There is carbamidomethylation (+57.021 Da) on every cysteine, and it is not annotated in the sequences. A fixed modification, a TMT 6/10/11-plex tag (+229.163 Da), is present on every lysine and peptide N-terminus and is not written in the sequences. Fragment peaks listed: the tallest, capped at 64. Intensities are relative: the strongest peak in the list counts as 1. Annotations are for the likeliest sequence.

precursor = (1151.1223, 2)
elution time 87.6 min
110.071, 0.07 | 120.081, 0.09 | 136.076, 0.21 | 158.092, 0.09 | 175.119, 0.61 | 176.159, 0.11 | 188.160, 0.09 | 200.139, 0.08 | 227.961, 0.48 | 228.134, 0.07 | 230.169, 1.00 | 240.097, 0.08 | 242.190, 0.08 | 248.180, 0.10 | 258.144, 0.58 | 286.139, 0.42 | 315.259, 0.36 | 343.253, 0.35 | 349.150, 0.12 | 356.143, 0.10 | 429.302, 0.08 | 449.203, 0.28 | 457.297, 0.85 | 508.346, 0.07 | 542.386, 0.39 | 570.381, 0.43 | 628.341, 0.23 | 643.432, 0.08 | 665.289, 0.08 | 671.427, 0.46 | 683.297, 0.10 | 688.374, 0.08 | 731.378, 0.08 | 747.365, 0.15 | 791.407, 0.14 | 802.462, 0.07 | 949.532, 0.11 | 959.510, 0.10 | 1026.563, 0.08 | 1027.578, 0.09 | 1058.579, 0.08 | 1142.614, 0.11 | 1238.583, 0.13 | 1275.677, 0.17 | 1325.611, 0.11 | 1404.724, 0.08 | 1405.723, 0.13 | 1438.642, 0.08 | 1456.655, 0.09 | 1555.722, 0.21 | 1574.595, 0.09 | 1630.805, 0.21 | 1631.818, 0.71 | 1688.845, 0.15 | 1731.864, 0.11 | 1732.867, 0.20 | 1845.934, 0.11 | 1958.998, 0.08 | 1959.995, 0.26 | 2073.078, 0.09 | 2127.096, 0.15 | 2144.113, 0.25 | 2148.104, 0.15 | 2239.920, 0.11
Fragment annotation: 175.119 [y(1)], 688.374 [y(6)], 1275.677 [y(11)], 1404.724 [y(12)], 1630.805 [y(14)], 1731.864 [y(15)], 1958.998 [y(17)], 343.253 [b(1)], 457.297 [b(2)], 570.381 [b(3)], 671.427 [b(4)], 1026.563 [b(7)], 158.092 [y(1)-NH3], 1058.579 [y(9)-H2O], 315.259 [a(1)], 429.302 [a(2)], 542.386 [a(3)], 643.432 [a(4)], 1142.614 [precursor-NH3++], 356.143 [internal PEE], 683.297 [internal PEEAQQ], 120.081 [immonium F], 230.169 [intact tag], 1405.723 [y(12) iso1], 1732.867 [y(15) iso1]
Shortlist:
1) INITPEEAQQFLNSAQLR 0.90
Formula: C98[13C]4H166N27[15N]O32 | Theoretical neutral mass: 2300.2327 Da | Backbone bonds with an ion: 8 of 17 | Protein match: Cuticular protein 67B (Cpr67B, Q9VSY0) | Position in protein: 23-40 | Taxon: Drosophila melanogaster | Observed mass: 2300.230 Da | Order not shown by the fragments: P5-E6, A8-L12, N13-L17

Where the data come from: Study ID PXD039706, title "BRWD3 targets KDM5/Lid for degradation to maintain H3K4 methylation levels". Origin (species): Drosophila melanogaster. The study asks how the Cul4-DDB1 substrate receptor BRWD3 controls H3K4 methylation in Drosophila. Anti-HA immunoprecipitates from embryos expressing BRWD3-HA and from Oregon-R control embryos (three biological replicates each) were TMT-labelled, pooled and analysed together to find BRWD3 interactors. Conditions of this sample: material: embryos; time: 18-24 h after egg laying; extract: anti-HA immunoprecipitation; mixed conditions: BRWD3-HA IP and Oregon-R control IP, 3 replicates each. Digest: trypsin. Tandem mass spectra were obtained on Orbitrap Fusion by means of HCD fragmentation.